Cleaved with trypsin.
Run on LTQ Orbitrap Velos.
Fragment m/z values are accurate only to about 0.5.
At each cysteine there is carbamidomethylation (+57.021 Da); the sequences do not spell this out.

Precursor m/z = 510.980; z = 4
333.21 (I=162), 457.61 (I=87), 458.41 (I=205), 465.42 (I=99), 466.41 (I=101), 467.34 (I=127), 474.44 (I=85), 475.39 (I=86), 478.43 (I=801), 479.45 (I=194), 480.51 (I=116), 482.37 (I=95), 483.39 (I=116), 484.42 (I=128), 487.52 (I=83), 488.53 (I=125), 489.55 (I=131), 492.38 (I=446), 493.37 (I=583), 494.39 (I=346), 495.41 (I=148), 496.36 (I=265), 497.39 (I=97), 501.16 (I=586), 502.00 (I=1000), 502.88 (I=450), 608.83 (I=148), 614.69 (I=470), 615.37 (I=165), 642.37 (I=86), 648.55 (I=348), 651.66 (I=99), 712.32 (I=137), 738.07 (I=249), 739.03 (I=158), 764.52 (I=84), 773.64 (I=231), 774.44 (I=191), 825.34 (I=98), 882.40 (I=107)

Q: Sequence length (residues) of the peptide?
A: 19 residues long.

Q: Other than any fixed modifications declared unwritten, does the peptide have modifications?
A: Yes, this peptide has oxidation on M9.

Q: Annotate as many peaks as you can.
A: y3 333.21, y17 3+ 614.69, b14 2+ 738.07, b14 3+ 492.38, y4 or b5 496.36, b15-H2O 2+ or y14-H2O 2+ 764.52, y14 2+ or b15 2+ 773.64

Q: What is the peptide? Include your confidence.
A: VTASHTTAM(+15.99)HSYNGAYASR
Match confidence: good, 90%

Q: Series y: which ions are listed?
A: y3 and y17.

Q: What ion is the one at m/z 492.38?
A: For m/z 492.38, the assignment is b14 3+: the first 14 residues (VTASHTTAMHSYNG), charge 3+.

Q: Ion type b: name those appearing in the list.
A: b14.